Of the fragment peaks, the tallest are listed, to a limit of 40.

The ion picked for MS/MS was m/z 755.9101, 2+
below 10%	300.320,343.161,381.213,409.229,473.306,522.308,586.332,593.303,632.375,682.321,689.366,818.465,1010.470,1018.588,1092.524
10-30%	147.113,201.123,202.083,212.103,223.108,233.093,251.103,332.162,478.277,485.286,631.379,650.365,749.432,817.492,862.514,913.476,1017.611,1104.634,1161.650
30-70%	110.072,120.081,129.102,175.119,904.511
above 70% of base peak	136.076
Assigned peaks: 147.113 is y1 +K; 473.306 is y4 +NVL; 631.379 is y6 +SA; 817.492 is y8 +SV; 904.511 is y9 +S; 1017.611 is y10 +L; 1104.634 is y11 +S; 1161.650 is y12 +G; 251.103 is b2 +YS; 129.102 is y1-H2O; 233.093 is b2-H2O; 332.162 is b3-H2O; 223.108 is a2; 201.123 is SL internal; 136.076 is immonium Y
Proposed sequence: YSVGSLSSVSANVLK
Confidence in the match: very high
Also possible: nothing close
Modifications: none | Formula: C66H111N17O23 | Calculated monoisotopic mass: 1509.8039 Da | Precursor mass error: +1.2 ppm | Share of listed intensity explained: 53% | Bonds covered: 9 of 14 | Protein's organism: Mus musculus | Stretches of unproven order: Y1-S2, S8-V9, S10-A11, N12-L14

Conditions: Material from Mus musculus was analysed. Sample details: material: nuclear extract; extract: GFP-trap immunoprecipitate. The protein sample was treated with trypsin for digestion. How were the spectra acquired? On Q Exactive HF-X, using HCD.